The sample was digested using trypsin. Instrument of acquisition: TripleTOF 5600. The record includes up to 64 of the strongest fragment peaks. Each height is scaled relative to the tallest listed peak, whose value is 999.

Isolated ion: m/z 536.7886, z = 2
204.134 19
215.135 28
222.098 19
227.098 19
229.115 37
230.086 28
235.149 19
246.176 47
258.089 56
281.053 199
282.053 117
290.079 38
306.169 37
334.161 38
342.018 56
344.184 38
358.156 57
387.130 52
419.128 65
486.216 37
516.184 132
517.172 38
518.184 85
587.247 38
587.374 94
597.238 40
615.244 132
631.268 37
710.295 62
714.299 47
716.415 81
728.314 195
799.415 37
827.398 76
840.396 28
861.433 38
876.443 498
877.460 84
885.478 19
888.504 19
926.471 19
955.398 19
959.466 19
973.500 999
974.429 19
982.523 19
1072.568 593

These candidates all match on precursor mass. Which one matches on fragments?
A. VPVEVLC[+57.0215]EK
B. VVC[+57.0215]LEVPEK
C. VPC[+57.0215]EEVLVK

The answer is VPC[+57.0215]EEVLVK, option C. Matched fragment ions of the b and y series: 3 for A, 2 for B and 8 for C.

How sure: confident
Assigned peaks: 973.500 is y8, 1072.568 is prec, 876.443 is y7, 615.244 is b5, 587.374 is y5, 716.415 is y6, 827.398 is b7, 258.089 is int(PC[+57.0215]), 387.130 is int(PC[+57.0215]E), 714.299 is b6, 597.238 is b5-H2O, 290.079 is int(C[+57.0215]E), 587.247 is a5, 926.471 is b8